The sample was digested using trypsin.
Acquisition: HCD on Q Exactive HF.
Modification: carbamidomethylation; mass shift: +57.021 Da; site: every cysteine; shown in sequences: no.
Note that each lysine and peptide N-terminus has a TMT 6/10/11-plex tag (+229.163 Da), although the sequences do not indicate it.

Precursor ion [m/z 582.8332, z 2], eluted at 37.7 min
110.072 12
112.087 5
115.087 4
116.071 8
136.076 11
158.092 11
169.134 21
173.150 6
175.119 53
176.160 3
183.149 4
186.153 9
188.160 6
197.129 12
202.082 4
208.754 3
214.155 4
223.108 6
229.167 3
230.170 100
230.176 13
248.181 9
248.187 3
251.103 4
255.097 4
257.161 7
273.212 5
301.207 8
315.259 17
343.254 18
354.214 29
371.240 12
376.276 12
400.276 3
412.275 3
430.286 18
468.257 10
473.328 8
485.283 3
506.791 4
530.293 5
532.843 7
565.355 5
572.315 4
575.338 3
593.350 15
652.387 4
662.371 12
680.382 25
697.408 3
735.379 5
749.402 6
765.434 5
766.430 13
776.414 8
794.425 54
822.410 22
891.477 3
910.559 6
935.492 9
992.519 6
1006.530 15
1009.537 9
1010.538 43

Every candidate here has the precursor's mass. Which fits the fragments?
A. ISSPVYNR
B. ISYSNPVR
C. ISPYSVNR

Option B. Tally of matched b and y ions: 5 for A, 12 for B and 5 for C.

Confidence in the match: 99%
Peak labels: {"y1": 175.119, "y3": 371.240, "y4": 485.283, "y5": 572.315, "y6": 735.379, "y7": 822.410, "b1": 343.254, "b2": 430.286, "b3": 593.350, "b4": 680.382, "b5": 794.425, "b6": 891.477, "y1-17": 158.092, "y2-17": 257.161, "y3-17": 354.214, "y4-17": 468.257, "b2-18": 412.275, "b3-18": 575.338, "b4-18": 662.371, "b5-18": 776.414, "a1": 315.259, "a3": 565.355, "a4": 652.387, "a5": 766.430, "internal-PV-28": 169.134, "internal-PV": 197.129, "internal-SN": 202.082, "internal-SY-28": 223.108, "internal-SY": 251.103, "imm. R-17": 112.087, "imm. Y": 136.076, "whole tag": 230.170}